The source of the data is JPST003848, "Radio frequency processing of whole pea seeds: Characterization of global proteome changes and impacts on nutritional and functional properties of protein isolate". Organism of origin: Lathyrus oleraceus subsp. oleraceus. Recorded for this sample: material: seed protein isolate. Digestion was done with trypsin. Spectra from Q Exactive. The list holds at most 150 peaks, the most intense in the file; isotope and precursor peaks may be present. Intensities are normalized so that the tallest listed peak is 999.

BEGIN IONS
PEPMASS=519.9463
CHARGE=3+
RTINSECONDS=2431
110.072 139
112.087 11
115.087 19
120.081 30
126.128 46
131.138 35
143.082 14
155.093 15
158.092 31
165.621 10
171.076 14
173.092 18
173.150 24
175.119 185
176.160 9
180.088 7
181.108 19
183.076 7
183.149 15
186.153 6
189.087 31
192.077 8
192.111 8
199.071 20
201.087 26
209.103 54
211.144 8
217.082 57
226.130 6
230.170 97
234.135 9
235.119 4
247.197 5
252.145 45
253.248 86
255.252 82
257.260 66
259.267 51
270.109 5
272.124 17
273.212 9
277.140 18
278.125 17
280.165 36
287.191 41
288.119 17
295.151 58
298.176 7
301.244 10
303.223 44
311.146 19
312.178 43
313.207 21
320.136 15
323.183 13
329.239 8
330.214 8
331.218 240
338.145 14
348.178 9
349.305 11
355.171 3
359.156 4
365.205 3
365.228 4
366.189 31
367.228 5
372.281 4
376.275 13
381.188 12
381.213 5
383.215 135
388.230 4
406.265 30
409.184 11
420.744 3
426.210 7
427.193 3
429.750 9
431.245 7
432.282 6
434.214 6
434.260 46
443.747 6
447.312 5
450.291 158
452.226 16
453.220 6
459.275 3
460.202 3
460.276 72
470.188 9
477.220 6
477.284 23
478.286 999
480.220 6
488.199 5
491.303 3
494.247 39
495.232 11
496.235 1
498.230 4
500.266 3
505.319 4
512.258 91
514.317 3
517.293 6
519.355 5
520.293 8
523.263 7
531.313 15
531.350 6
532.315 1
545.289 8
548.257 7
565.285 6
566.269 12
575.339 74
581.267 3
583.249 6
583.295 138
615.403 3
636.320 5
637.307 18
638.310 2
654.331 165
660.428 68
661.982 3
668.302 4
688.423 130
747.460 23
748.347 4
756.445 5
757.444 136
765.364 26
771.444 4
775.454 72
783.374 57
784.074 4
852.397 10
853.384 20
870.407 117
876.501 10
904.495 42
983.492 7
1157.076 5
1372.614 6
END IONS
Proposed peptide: [+229.1629]-TFPLSEAAEAHR (0.99)
Mods: a TMT 6/10/11-plex tag on the N-terminus
Precursor mass error: +1.3 ppm
Bond coverage: 11 of 11
Organism: Pisum sativum
Observed mass: 1556.817 Da
Stretches of unproven order: none
Assignments:
175.119,y1+
312.178,y2+
383.215,y3+
192.111,y3++
512.258,y4+
583.295,y5+
654.331,y6+
783.374,y7+
870.407,y8+
983.492,y9+
331.218,b1+
478.286,b2+
575.339,b3+
688.423,b4+
775.454,b5+
904.495,b6+
158.092,y1-NH3+
295.151,y2-NH3+
365.205,y3-H2O+
366.189,y3-NH3+
494.247,y4-H2O+
495.232,y4-NH3+
565.285,y5-H2O+
566.269,y5-NH3+
636.320,y6-H2O+
637.307,y6-NH3+
765.364,y7-H2O+
852.397,y8-H2O+
853.384,y8-NH3+
427.193,y8-NH3++
460.276,b2-H2O+
757.444,b5-H2O+
303.223,a1+
450.291,a2+
660.428,a4+
747.460,a5+
876.501,a6+
115.087,internal AA-CO
143.082,internal AA
173.092,internal EA-CO
181.108,internal AH-CO
183.076,internal EA-H2O
183.149,internal PL-CO
189.087,internal SE-CO
199.071,internal SE-H2O
201.087,internal EA
209.103,internal AH
211.144,internal PL
217.082,internal SE
270.109,internal SEA-H2O
272.124,internal EAA
280.165,internal PLS-H2O
288.119,internal SEA
298.176,internal PLS
320.136,internal EAH-H2O
338.145,internal EAH
359.156,internal SEAA
409.184,internal AEAH
110.072,H immonium
112.087,R-NH3 immonium
120.081,F immonium
230.170,tag ion
126.128,tag reporter
131.138,tag reporter
496.235,y4-NH3+ iso1
638.310,y6-NH3+ iso1